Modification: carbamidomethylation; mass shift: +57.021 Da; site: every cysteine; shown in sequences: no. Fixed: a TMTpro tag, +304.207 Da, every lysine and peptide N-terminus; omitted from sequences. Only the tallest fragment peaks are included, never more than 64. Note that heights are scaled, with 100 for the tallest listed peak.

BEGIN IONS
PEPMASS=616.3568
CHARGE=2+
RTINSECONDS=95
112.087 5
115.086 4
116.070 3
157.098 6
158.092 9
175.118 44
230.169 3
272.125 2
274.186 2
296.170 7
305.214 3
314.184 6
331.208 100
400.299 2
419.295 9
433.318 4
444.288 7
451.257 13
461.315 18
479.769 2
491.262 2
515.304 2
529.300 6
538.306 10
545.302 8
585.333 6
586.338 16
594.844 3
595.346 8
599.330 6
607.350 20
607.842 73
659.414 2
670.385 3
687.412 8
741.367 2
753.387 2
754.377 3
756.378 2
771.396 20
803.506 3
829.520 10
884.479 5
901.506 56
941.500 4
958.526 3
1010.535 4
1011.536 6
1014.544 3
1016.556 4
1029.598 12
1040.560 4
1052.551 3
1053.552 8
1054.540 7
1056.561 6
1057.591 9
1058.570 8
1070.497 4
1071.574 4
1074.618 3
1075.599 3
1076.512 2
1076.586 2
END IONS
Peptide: RPEVDGVR (0.99)
Mods: only the fixed ones
Chemical formula: C46[13C]7H91N15[15N]2O16
Monoisotopic mass: 1230.7005 Da
Error: -1.2 ppm
Share of listed intensity explained: 72%
Backbone bonds with an ion: 5 of 7
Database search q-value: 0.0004
Observed mass: 1230.699 Da
Peak labels: 112.087 = imm R-NH3 | 157.098 = internal-GV | 158.092 = y1-NH3 | 175.118 = y1 | 272.125 = internal-VDG | 274.186 = y2 | 305.214 = tag ion | 314.184 = y3-NH3 | 331.208 = y3 | 433.318 = a1 | 451.257 = b5^2+ | 461.315 = b1 | 479.769 = b6^2+ | 529.300 = b7^2+ | 545.302 = y5 | 607.350 = p-H2O^2+ | 607.842 = p-NH3^2+ | 659.414 = a3 | 670.385 = b3-NH3 | 687.412 = b3 | 753.387 = y7-H2O | 754.377 = y7-NH3 | 771.396 = y7 | 884.479 = b5-NH3 | 901.506 = b5 | 941.500 = b6-NH3 | 958.526 = b6 | 1029.598 = a7 | 1040.560 = b7-NH3 | 1057.591 = b7

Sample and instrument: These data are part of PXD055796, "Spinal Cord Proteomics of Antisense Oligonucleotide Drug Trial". Taxon: Homo sapiens. Experimental condition: run type: fraction series; material: spinal cord tissue; extract: high-pH reversed-phase peptide fraction; fraction: 49. Protease used: trypsin. The spectra come from Orbitrap Astral, and fragmentation was by HCD.